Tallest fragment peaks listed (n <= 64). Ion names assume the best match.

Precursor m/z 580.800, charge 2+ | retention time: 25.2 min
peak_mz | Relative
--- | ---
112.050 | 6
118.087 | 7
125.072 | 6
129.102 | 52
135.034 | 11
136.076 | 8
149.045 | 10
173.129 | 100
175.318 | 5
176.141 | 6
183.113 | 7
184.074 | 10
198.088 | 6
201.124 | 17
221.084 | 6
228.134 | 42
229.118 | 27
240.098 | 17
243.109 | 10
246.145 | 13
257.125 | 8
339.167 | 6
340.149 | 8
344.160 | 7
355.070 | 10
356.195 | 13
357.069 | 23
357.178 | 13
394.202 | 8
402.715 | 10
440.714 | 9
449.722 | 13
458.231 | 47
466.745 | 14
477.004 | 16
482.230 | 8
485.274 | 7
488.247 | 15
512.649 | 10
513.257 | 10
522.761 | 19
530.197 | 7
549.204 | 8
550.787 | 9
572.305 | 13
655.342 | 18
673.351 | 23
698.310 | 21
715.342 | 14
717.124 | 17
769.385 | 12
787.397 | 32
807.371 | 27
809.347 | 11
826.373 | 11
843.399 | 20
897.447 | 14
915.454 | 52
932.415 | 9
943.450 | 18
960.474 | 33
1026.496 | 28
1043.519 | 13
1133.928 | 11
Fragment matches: y1 (118.087), y2 (246.145), y4 (488.247), y8 (960.474), b2 (201.124), b5 (572.305), b6 (673.351), b7 (787.397), b7^2 (394.202), b8 (915.454), b8^2 (458.231), b9 (1043.519), y2-H2O (228.134), y2-NH3 (229.118), y3-H2O (356.195), y3-NH3 (357.178), y8-NH3 (943.450), b2-H2O (183.113), b6-H2O (655.342), b7-H2O (769.385), b8-H2O (897.447), b8-NH3^2 (449.722), b9-NH3 (1026.496), b9-H2O^2 (513.257), a2 (173.129), int. NQ (243.109), int. QQ (257.125), int. LKDQ (485.274)
First choice: SLKDQTNQQV
Probability: 0.99
Lower-ranked matches: none
Elemental formula: C47H81N15O19 | Intensity explained: 58%

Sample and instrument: The sample comes from Homo sapiens. Sample details: material: primary tumor tissue (colon); clinical group: colorectal adenocarcinoma; extract: HLA class I peptides (W6/32 immunoprecipitation). There was no protease digestion in this experiment. For these measurements the instrument was Orbitrap Ascend.